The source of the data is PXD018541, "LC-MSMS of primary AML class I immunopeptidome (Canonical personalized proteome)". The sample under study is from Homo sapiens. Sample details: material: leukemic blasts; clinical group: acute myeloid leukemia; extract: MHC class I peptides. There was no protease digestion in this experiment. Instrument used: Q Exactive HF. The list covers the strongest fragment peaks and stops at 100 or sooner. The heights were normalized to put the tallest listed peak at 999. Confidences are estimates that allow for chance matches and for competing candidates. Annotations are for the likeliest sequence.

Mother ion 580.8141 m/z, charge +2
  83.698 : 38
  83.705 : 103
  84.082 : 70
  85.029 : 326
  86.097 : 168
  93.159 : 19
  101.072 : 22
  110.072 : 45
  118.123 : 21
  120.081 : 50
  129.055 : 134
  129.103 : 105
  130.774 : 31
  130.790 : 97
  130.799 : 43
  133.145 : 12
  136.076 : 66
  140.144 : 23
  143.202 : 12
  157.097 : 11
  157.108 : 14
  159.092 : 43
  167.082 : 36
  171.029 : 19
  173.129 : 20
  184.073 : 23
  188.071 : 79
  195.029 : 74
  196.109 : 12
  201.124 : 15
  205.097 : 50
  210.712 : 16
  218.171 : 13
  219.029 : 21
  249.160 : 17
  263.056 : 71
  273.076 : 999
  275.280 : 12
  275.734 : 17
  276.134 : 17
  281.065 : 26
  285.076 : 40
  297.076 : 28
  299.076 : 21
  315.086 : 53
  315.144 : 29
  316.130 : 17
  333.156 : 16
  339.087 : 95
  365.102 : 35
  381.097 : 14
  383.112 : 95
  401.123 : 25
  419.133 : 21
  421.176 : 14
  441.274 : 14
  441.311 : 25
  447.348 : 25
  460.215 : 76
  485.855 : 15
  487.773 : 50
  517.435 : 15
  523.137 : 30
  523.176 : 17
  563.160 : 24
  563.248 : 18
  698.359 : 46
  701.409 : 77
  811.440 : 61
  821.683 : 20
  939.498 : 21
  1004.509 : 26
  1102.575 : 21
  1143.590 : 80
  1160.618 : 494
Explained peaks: 205.10 y1 +W; 333.16 y2 +Q; 701.41 y5 +RVL; 1004.51 y8 +STD; 460.22 b4; 315.14 y2-H2O; 316.13 y2-NH3; 698.36 b6-NH3; 811.44 b7-NH3; 939.50 b8-NH3; 1160.62 p; 86.10 imm. L/I; 101.07 imm. Q; 159.09 imm. W
Candidates, best first:
1) RSTDRVLQW [fairly high]
PTMs: none | Error: +3.3 ppm | Share of listed intensity explained: 25% | Cleavages seen: 4 of 8 | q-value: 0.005 | Taxon: Homo sapiens | Order not shown by the fragments: S2-D4, R5-L7